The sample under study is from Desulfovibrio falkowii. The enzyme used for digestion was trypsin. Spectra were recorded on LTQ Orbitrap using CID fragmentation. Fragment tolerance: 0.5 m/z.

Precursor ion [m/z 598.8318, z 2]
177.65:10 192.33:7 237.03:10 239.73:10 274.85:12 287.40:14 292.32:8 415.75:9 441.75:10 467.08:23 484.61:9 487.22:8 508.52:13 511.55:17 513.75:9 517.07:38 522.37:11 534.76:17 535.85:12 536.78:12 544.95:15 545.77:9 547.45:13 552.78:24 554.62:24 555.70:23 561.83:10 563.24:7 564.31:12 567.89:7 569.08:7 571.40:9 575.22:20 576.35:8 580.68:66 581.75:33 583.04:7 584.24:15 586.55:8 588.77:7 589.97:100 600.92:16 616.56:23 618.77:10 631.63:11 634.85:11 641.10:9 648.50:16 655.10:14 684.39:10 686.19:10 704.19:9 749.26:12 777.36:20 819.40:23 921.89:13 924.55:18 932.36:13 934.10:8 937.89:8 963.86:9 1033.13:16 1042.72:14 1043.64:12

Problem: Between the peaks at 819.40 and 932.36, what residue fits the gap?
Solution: Spacing 112.96 -> leucine or isoleucine (L/I), residue mass 113.08.

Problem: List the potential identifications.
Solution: {"YTLDKQTLSK": "very high"}

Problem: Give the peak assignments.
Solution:
parent-H2O^2+	589.97
y_9^2+ or b_9-H2O^2+	517.07
y_7	819.40
y_8	932.36
b_6	749.26
a_2	237.03

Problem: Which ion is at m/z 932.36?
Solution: The annotation at m/z 932.36 is y_8, which stands for the last 8 residues (LDKQTLSK), charge 1+.

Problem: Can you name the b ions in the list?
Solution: b6.

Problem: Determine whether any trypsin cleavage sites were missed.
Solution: 1 missed: after K5.